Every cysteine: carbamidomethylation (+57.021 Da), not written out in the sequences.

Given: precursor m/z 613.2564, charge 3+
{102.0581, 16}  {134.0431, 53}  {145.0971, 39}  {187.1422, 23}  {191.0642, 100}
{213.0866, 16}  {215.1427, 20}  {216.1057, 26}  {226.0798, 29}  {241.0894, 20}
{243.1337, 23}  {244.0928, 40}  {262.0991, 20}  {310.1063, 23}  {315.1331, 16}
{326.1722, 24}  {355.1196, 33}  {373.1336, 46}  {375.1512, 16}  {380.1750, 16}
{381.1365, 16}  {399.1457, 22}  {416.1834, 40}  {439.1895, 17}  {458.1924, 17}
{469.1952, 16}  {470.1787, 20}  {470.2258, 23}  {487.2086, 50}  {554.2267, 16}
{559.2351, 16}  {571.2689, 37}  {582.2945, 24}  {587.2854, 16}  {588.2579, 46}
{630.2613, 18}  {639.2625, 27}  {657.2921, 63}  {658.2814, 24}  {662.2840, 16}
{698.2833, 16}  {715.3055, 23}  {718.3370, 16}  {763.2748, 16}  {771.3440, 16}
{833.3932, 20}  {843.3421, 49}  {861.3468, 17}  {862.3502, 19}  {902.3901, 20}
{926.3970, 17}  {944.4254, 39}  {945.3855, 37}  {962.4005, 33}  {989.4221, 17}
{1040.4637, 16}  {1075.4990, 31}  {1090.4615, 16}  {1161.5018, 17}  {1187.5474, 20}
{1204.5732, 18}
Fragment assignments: [(134.0431, "y1"), (191.0642, "y2"), (262.0991, "y3"), (763.2748, "y7"), (416.1834, "b4"), (487.2086, "b5"), (588.2579, "b6"), (861.3468, "b9"), (962.4005, "b10"), (1075.4990, "b11"), (244.0928, "y3-H2O"), (373.1336, "y4-H2O"), (399.1457, "b4-NH3"), (469.1952, "b5-H2O"), (470.1787, "b5-NH3"), (657.2921, "b7-H2O"), (843.3421, "b9-H2O"), (945.3855, "b10-NH3"), (145.0971, "a2"), (243.1337, "LE internal")]
Proposed sequence: TAENATSGETLEENEAGD [0.99]
Chemical formula: C71H112N20O37
Calculated monoisotopic mass: 1836.7497 Da
Cleavages seen: 9 of 17

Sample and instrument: Organism(s): Homo sapiens. Recorded for this sample: strain: 201B7 induced pluripotent stem cell line (passage 32); material: cell lysate tryptic digest. For digestion, trypsin was used. The mass spectrometer was TripleTOF 5600.